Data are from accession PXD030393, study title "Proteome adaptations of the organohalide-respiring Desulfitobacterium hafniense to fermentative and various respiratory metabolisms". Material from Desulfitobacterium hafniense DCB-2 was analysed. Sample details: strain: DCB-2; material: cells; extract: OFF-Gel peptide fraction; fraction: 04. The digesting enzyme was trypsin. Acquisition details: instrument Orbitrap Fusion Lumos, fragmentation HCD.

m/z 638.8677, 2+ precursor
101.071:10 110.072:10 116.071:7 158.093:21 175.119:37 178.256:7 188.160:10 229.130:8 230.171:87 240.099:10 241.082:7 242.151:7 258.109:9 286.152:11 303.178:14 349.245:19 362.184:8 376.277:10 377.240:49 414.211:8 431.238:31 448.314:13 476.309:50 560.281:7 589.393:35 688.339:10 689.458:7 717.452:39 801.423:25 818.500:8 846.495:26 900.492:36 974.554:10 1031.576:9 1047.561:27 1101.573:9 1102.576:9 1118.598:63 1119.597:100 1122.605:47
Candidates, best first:
1. (tmt)-FVLQEQGAR, 99%
Chemical formula: C54[13C]4H94N15[15N]O16 | Calculated mass: 1275.7138 Da | Share of listed intensity explained: 65% | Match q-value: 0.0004 | From protein: Glycine--tRNA ligase beta subunit (glyS, B8FUJ0) | Protein's organism: Desulfitobacterium hafniense | Stretches of unproven order: none
Explained peaks: 175.119 (y1) | 303.178 (y3) | 431.238 (y4) | 560.281 (y5) | 688.339 (y6) | 801.423 (y7) | 900.492 (y8) | 377.240 (b1) | 476.309 (b2) | 589.393 (b3) | 717.452 (b4) | 846.495 (b5) | 974.554 (b6) | 1031.576 (b7) | 158.093 (y1-NH3) | 229.130 (y2-NH3) | 286.152 (y3-NH3) | 414.211 (y4-NH3) | 349.245 (a1) | 448.314 (a2) | 689.458 (a4) | 818.500 (a5) | 240.099 (QE-H2O internal) | 242.151 (LQ internal) | 258.109 (QE internal) | 101.071 (imm. Q) | 230.171 (cleaved tag)